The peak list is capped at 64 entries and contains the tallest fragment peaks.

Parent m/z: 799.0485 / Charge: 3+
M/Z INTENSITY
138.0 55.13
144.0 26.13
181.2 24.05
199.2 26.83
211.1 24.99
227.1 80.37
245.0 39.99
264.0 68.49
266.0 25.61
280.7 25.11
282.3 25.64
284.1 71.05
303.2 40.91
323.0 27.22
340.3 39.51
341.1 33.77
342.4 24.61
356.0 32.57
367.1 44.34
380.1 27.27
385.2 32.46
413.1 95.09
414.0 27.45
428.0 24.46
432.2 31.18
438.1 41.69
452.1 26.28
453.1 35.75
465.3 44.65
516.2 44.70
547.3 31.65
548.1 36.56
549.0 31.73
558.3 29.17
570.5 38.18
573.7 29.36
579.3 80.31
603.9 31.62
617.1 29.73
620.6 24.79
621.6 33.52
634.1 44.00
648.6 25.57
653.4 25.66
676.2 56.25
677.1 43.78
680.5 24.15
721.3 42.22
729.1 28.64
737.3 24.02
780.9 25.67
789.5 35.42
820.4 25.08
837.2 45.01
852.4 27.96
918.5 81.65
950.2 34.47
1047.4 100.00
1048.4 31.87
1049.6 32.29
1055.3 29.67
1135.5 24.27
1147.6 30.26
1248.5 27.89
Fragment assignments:
181.2 b2-H3PO4
303.2 y3
367.1 b4-H3PO4
432.2 y4
547.3 y5
573.7 y10^2+
676.2 y6
789.5 y7
837.2 b8
852.4 b9-H3PO4
918.5 y8
950.2 b9
1047.4 y9 or b10
Top candidate: T[+79.9663]PSVTSLALPTTVEELEDEGAR
Confidence: 35%
Could also be: TPS[+79.9663]VTSLALPTTVEELEDEGAR, probability 25%; TPSVTS[+79.9663]LALPTTVEELEDEGAR, probability 20%; TPSVT[+79.9663]SLALPTTVEELEDEGAR, probability 15%
Localization is not certain.
Protein match: U3 small nucleolar RNA-associated protein 14 homolog A (Utp14a, Q640M1); Organism: Mus musculus; Measured neutral mass: 2394.124 Da

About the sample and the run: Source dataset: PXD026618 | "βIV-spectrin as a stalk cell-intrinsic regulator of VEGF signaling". Species sampled: Mus musculus. Sample conditions: material: endothelial cells; extract: phosphopeptide enrichment, Fe-NTA. Run on Orbitrap Fusion Lumos. Fragment masses are of low resolution, good to about 0.5 m/z.